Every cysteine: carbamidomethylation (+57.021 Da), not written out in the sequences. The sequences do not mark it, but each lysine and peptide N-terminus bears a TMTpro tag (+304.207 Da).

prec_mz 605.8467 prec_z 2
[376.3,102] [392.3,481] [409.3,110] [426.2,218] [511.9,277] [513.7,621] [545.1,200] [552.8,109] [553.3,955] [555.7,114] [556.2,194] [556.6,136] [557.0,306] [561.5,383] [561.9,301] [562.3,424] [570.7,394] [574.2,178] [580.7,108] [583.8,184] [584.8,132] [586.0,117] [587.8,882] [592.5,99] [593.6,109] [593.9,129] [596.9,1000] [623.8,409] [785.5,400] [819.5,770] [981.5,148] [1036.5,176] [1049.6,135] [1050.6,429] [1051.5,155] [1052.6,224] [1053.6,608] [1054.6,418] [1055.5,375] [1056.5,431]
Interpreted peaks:
y4	426.2
y9	819.5
b1	392.3
b6	785.5
b9	1036.5
y4-NH3	409.3
p-H2O++	596.9
Assignment: SPGPAAPPGR
Match confidence: 0.90
Molecular formula: C47[13C]7H88N14[15N]2O15; Monoisotopic mass: 1209.6791 Da; Intensity explained: 24%; Cleavages seen: 3 of 9; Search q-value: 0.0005; Source protein: FAD-dependent oxidoreductase (KY5_5986c, A0A291QHP9); Protein positions: 243-252; Protein's organism: Streptomyces formicae

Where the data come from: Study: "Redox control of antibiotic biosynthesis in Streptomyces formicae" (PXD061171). Species sampled: Streptomyces formicae. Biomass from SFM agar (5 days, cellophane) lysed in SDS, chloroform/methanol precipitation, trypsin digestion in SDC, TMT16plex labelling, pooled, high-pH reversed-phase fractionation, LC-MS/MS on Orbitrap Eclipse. The sample: material: whole-cell biomass; medium: SFM agar; time: 5 days growth. Proteolysis: trypsin. Setup: Orbitrap Eclipse, CID. The fragment scans are low resolution (about ±0.5 m/z).